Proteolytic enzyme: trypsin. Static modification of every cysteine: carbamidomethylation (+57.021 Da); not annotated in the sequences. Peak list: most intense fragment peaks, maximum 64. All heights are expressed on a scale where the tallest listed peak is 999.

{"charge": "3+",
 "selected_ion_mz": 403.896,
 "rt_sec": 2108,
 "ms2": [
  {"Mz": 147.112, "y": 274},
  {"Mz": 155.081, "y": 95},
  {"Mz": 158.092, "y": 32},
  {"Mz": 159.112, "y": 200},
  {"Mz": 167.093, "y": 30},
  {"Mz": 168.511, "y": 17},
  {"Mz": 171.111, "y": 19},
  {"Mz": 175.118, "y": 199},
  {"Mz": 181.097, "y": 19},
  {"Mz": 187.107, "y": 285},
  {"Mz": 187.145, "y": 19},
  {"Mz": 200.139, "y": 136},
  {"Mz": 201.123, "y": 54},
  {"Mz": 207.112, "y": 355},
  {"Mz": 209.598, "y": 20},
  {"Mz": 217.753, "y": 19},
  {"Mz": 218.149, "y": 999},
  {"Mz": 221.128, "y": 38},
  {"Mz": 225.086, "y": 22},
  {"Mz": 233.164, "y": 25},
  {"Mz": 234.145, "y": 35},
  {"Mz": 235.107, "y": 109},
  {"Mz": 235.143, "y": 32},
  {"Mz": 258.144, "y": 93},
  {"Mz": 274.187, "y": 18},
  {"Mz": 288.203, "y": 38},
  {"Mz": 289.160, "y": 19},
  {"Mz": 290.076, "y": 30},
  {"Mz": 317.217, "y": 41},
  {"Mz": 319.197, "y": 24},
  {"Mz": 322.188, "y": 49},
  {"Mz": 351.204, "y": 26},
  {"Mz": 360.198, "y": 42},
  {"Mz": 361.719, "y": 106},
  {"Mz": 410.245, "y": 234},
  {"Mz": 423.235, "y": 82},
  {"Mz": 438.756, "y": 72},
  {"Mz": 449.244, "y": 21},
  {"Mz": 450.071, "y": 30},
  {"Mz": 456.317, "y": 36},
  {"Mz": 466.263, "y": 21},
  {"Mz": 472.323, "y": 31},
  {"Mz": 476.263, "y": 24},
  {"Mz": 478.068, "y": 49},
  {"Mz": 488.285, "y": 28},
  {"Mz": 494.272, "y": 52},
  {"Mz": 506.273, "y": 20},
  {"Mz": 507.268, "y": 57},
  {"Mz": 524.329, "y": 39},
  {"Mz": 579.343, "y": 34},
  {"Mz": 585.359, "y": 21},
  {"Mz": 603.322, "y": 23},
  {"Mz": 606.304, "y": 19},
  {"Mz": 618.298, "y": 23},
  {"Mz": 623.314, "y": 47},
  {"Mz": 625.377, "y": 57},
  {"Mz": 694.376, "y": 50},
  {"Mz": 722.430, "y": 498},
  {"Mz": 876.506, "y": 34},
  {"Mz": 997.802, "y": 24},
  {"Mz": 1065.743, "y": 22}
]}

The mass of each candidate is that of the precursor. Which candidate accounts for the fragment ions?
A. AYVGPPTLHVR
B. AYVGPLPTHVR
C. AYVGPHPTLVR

Answer: A
The number of matched b and y ions is 11 for A, 9 for B and 9 for C.

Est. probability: 99%
Peak identities: 158.092 y1-NH3, 175.118 y1, 207.112 a2, 235.107 b2, 274.187 y2, 351.204 int. VGPP, 361.719 y6++, 410.245 y7++, 438.756 y8++, 488.285 y9++, 524.329 y4, 625.377 y5, 722.430 y6, 876.506 y8